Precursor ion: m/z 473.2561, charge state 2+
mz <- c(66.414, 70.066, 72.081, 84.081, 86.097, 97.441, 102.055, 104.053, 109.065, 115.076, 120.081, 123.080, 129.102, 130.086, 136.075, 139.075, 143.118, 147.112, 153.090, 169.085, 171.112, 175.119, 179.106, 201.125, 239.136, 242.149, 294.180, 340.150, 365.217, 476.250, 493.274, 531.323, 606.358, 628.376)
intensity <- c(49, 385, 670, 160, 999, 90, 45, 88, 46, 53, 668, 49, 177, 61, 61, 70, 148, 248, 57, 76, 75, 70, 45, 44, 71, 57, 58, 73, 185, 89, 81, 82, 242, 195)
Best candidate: (-17.03)-QEVLQAFK (high, 99%)
Mods: cyclisation to pyroglutamate on the N-terminus
Elemental formula: C44H68N10O13
Error: +1.0 ppm
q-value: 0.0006
Assignments:
- imm. V, 72.081
- imm. K-NH3, 84.081
- imm. L/I, 86.097
- imm. E, 102.055
- imm. F, 120.081
- y1-H2O+, 129.102
- y1-NH3+, 130.086
- y1+, 147.112
- int LQ, 242.149
- y2+, 294.180
- b3+, 340.150
- y3+, 365.217
- y4-NH3+, 476.250
- y4+, 493.274
- y5+, 606.358

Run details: Sample: Mus musculus. Experimental condition: material: whole brain lysate immunoprecipitate; treatment: control IgG IP; extract: gel plug in-gel tryptic digest. Digestion of the proteins employed trypsin. The experiment used Q Exactive Plus as its mass spectrometer.